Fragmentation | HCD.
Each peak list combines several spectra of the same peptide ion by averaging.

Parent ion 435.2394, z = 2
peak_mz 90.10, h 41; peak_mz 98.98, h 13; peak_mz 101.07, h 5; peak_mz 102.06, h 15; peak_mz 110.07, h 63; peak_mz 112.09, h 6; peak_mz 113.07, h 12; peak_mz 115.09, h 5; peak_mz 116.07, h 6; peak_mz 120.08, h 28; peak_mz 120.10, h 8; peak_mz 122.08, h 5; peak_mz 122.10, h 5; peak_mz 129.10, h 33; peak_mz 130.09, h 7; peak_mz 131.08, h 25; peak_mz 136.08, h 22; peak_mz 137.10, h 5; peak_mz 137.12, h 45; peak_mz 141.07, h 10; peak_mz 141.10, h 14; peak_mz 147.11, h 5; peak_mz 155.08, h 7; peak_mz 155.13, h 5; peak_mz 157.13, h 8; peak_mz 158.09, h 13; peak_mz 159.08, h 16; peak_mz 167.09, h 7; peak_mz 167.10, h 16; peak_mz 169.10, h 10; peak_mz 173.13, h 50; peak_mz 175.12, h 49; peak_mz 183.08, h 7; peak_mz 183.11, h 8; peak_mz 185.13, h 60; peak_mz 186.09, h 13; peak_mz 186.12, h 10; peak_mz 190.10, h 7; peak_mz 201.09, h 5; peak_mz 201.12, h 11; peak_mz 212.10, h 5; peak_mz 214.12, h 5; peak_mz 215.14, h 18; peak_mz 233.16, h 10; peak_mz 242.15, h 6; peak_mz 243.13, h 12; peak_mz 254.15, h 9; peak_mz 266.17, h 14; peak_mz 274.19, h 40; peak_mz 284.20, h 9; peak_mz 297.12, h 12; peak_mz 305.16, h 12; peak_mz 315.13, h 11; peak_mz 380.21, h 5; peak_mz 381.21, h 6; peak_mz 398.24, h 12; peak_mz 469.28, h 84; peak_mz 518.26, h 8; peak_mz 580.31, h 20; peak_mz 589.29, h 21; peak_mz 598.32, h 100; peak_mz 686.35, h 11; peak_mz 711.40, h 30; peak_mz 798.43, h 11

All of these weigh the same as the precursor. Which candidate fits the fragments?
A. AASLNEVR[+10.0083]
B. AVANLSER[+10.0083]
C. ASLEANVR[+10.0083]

Option C, ASLEANVR[+10.0083].

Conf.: near certain
Peak assignments: E immonium = 102.06; a2 = 131.08; b2-18 = 141.07; b2 = 159.08; y1 = 185.13; b3-18 = 254.15; y2 = 284.20; int. EAN-18 = 297.12; int. EAN = 315.13; y3-17 = 381.21; y3 = 398.24; y4 = 469.28; y5-18 = 580.31; y5 = 598.32; y6 = 711.40; y7 = 798.43